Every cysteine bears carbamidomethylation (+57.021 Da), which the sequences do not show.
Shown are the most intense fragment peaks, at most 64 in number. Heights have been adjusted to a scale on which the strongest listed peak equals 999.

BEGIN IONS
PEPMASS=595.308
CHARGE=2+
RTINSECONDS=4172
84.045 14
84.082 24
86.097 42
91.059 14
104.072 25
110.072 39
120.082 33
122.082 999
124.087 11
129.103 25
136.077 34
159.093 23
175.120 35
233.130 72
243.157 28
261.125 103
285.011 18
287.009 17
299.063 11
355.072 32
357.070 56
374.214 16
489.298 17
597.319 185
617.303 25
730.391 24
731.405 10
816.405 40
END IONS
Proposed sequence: ATTWLNEAQR
Confidence in the match: more likely than not, 80%
Neutral mass: 1188.601 Da
Peak assignments:
175.120 y1+
374.214 y3+
617.303 y5+
730.391 y6+
816.405 b7+
84.045 immonium E-H2O
86.097 immonium L/I
159.093 immonium W

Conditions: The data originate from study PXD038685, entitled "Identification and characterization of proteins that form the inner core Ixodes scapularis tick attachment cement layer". Species in the dataset: Ixodes scapularis and Oryctolagus cuniculus. Sample details: extract: urea protein extract, trypsin digest. Proteolysis: trypsin. The mass spectrometer used for acquisition was Q Exactive HF.